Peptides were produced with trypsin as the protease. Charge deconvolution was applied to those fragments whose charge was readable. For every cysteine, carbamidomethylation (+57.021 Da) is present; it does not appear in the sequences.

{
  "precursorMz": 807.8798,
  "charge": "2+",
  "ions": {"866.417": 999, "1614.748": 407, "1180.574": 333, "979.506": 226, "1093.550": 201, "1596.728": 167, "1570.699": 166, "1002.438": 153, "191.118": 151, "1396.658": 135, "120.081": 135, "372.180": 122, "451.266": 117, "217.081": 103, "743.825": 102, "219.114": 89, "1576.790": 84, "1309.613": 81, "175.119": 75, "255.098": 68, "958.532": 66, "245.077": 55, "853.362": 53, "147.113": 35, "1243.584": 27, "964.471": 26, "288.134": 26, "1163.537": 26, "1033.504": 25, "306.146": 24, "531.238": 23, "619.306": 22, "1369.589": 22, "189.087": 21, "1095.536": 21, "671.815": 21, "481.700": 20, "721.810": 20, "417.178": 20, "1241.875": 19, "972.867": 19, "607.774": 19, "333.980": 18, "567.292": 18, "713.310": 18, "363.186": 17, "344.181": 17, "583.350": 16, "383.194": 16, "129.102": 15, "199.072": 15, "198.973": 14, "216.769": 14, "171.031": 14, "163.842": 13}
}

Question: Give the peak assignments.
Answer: y1 +R 175.119 | y3 +YL 451.266 | y7 866.417 | y8 +I 979.506 | y9 +N 1093.550 | y10 +S 1180.574 | y11 +E 1309.613 | y12 +S 1396.658 | b2 +AF 219.114 | b3 +S 306.146 | y10-NH3 1163.537 | b3-H2O 288.134 | b4-H2O 417.178 | a2 191.118 | int SE-CO 189.087 | int SE-H2O 199.072 | int SE 217.081 | Imm-F 120.081

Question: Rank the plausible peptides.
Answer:
1) AFSESNIGGWDYLR	secure

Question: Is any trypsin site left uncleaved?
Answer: Zero.

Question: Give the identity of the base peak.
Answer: The peak at m/z 866.417 is assigned to y7, which represents the last 7 residues (GGWDYLR), charge 1+.

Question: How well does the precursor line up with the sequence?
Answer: Calc. m/z 807.8810, error -1.5 ppm.